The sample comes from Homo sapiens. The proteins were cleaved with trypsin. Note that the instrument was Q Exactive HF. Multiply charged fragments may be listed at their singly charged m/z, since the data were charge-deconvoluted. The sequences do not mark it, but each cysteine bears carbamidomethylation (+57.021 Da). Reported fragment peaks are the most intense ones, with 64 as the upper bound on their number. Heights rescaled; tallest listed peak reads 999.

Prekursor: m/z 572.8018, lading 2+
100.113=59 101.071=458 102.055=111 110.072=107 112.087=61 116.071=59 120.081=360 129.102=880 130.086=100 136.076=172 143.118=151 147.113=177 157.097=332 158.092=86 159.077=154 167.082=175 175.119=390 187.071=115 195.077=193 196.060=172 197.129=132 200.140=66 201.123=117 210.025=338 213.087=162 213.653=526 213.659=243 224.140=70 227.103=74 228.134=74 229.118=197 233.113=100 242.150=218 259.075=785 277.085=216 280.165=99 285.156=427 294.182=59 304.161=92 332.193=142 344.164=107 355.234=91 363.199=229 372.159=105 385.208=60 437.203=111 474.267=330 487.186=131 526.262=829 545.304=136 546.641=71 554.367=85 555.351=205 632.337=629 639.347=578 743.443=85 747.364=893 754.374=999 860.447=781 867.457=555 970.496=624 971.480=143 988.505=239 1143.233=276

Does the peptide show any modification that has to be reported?
No modifications to list.

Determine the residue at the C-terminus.
Residue: arginine (R).

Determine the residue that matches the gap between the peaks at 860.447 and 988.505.
The distance between the peaks is 128.058, which fits the residue mass of glutamine (Q), 128.059.

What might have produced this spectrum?
GVQLDSAGLER
Estimated probability: 0.99

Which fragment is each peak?
y_1+ 175.119 | y_2+ 304.161 | y_4+ 474.267 | y_5+ 545.304 | y_6+ 632.337 | y_7+ 747.364 | y_8+ 860.447 | y_9+ 988.505 | b_2+ 157.097 | b_3+ 285.156 | y_1-NH3+ 158.092 | y_9-NH3+ 971.480 | a_2+ 129.102 | AGL internal 242.150 | Q immonium 101.071 | E immonium 102.055 | R-NH3 immonium 112.087

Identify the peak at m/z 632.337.
The peak at m/z 632.337 comes from y_6+, that is, the last 6 residues (SAGLER), charge 1+.

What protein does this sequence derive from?
Alanine--tRNA ligase, mitochondrial (AARS2, Q5JTZ9), residues 461 to 471.

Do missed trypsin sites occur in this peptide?
Count: 0.

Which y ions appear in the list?
y1, y2, y4, y5, y6, y7, y8 and y9.